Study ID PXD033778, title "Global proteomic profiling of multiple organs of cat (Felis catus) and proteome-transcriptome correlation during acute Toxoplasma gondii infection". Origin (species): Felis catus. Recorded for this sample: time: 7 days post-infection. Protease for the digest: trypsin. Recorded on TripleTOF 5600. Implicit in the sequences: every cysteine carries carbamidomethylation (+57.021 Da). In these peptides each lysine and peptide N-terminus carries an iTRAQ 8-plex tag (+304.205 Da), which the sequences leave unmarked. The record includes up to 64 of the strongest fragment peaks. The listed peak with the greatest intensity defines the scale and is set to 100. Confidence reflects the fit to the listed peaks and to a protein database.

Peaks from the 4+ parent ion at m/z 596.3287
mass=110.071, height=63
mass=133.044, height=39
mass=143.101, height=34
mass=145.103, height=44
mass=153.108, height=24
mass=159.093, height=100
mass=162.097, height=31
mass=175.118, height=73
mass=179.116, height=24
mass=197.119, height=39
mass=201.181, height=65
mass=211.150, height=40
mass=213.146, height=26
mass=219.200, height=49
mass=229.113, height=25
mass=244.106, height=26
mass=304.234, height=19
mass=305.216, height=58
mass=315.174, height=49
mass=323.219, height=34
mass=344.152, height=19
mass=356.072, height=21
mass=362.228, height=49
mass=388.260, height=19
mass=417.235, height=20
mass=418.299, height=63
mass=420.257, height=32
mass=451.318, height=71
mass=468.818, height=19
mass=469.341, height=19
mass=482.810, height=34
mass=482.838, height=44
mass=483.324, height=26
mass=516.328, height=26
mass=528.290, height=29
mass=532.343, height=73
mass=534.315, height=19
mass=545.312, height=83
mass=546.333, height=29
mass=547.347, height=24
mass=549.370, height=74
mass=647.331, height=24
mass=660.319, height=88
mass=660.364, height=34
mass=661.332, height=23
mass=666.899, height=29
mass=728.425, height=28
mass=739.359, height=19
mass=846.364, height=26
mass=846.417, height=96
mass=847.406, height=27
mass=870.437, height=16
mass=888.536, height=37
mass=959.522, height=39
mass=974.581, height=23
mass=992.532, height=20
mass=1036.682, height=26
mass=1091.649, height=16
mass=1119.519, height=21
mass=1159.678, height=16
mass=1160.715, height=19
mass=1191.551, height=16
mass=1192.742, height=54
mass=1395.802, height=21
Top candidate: LNKVEACLWDQLER
Match confidence: very strong, 99%
Modifications: only the fixed ones; Formula: C91[13C]14H172N28[15N]2O30S; Mass error: -5.4 ppm; Explained intensity: 29%; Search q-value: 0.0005; Species: Felis catus; Precursor neutral mass: 2381.286 Da; Order not fixed by the main ion series: K3-E5, C7-L8, Q11-E13
Peak identities:
| m/z | ion |
|---|---|
| 133.044 | immonium C(cam) |
| 159.093 | immonium W |
| 175.118 | y1 |
| 418.299 | b1 |
| 532.343 | b2 |
| 545.312 | y4 |
| 660.319 | y5 |
| 846.417 | y6 |
| 1119.519 | y8 |
| 1192.742 | b5 |